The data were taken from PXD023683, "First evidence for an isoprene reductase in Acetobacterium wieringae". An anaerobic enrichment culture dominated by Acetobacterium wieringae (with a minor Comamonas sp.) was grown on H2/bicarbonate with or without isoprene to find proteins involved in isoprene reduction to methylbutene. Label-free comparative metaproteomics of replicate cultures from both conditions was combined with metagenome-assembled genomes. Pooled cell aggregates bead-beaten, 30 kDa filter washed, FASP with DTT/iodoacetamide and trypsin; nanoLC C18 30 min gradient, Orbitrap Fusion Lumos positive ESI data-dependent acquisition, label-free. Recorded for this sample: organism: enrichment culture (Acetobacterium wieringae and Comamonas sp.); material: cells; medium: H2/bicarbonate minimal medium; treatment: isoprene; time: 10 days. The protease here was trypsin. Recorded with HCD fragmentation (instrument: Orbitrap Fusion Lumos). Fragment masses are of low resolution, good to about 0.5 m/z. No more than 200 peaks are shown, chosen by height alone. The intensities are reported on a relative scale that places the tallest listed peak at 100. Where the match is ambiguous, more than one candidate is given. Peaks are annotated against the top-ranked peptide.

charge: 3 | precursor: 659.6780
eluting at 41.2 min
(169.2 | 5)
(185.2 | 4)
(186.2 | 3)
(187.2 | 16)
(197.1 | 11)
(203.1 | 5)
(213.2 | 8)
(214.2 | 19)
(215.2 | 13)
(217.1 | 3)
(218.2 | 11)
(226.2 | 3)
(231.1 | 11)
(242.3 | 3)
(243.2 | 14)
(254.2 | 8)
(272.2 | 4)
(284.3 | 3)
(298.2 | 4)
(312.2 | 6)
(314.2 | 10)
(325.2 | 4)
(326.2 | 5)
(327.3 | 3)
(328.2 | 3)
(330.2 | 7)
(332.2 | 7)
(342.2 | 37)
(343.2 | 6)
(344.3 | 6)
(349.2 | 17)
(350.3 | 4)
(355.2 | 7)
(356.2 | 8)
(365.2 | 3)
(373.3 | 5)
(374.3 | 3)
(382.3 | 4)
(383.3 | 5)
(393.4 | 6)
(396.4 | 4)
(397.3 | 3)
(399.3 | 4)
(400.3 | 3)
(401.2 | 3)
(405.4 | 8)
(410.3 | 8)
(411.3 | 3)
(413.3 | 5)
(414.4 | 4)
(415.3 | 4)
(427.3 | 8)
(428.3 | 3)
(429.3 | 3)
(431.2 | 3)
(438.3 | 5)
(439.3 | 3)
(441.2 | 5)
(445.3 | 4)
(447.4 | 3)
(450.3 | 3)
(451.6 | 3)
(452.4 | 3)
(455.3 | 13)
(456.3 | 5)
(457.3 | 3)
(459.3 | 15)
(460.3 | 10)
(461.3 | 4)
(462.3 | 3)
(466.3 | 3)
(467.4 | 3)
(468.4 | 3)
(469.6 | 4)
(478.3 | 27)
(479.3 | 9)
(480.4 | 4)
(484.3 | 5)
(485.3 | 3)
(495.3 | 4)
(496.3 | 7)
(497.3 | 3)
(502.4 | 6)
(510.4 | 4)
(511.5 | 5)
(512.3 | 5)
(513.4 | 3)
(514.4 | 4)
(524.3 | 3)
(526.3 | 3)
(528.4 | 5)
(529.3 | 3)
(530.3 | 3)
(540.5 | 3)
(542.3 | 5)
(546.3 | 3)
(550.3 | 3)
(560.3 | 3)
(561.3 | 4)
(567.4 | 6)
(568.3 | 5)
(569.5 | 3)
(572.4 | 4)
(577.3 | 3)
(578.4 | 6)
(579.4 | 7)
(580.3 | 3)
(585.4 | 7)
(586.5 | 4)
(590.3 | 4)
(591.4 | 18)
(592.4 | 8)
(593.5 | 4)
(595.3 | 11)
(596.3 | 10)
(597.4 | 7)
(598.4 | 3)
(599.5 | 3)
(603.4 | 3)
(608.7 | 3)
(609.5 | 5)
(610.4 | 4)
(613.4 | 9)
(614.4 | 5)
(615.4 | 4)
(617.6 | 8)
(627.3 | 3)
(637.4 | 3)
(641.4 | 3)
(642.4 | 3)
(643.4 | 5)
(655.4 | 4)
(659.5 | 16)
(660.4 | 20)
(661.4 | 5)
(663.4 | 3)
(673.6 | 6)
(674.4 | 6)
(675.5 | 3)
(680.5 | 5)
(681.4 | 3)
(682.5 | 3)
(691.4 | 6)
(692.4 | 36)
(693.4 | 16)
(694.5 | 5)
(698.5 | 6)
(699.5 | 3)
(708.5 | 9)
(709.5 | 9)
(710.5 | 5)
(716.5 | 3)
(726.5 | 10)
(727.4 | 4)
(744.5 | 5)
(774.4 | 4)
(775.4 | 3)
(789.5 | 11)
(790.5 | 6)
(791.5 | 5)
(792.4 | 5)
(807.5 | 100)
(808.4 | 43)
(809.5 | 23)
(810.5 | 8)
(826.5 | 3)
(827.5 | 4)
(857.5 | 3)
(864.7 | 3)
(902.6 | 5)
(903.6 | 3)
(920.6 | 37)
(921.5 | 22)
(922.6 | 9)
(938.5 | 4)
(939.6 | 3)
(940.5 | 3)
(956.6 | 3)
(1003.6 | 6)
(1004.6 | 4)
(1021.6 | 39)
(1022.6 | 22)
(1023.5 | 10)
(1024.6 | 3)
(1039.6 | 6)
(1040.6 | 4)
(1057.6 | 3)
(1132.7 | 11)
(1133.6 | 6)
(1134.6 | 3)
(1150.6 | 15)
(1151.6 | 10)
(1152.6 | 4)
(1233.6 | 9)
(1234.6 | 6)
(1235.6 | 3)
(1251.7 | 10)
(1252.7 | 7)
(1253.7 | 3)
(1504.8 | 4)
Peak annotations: 218.2 = y2; 349.2 = y3; 478.3 = y4; 591.4 = y5; 692.4 = y6; 807.5 = y7; 920.6 = y8; 1021.6 = y9; 1150.6 = y10; 1251.7 = y11; 214.2 = b2; 342.2 = b3; 455.3 = b4; 512.3 = b5; 613.4 = b6; 726.5 = b7; 827.5 = b8; 956.6 = b9; 1057.6 = b10; 789.5 = y7-H2O; 1132.7 = y10-H2O; 1233.6 = y11-H2O; 197.1 = b2-NH3; 595.3 = b6-H2O; 708.5 = b7-H2O; 314.2 = a3; 427.3 = a4; 350.3 = y3 M+1; 456.3 = b4 M+1; 479.3 = y4 M+1; 592.4 = y5 M+1; 614.4 = b6 M+1; 693.4 = y6 M+1; 727.4 = b7 M+1; 790.5 = y7-H2O M+1; 808.4 = y7 M+1; 921.5 = y8 M+1; 1022.6 = y9 M+1; 1151.6 = y10 M+1; 1252.7 = y11 M+1
Call: VNQIGTLTETLDTIEMAK, 99%
Chemical formula: C84H145N21O31S
Theoretical neutral mass: 1976.0136 Da
Explained intensity: 45%
Bond coverage: 15 of 17
Neutral mass: 1976.012 Da